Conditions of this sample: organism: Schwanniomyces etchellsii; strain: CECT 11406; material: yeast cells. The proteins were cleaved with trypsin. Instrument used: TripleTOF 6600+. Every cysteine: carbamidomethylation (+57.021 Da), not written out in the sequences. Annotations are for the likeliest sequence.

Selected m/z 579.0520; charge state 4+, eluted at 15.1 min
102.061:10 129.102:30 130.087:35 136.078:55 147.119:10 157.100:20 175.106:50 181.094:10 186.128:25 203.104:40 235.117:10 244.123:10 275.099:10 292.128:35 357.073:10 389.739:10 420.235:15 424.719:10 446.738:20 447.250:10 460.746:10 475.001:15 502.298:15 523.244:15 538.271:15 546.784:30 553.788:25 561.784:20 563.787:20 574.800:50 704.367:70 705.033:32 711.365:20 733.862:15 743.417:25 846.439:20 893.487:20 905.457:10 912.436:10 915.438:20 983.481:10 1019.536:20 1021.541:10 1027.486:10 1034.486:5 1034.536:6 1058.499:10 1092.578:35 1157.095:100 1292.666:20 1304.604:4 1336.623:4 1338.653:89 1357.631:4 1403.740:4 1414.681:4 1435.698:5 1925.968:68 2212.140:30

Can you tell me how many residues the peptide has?
Its length is 21 residues.

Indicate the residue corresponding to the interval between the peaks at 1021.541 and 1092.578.
Difference 71.037, in line with alanine (A) (residue mass 71.037).

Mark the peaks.
1157.095	precursor++
704.367	y19+++
1925.968	b18
175.106	a2
574.800	precursor-NH3++++
203.104	b2
1092.578	y9
130.087	y1-NH3
546.784	y9++
129.102	y1-H2O
2212.140	y20
446.738	b9++
561.784	b11++
711.365	b14++
846.439	y15++
1292.666	b13
502.298	y4
420.235	internal-GKPH
538.271	y9-NH3++
1021.541	y8
1027.486	b19++
1403.740	y12-H2O

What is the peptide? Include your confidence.
TTGKPHGNVETVAEDKFNQIK
ID confidence: 99%

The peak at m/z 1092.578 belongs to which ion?
The m/z 1092.578 peak is y9, meaning the last 9 residues (AEDKFNQIK), charge 1+.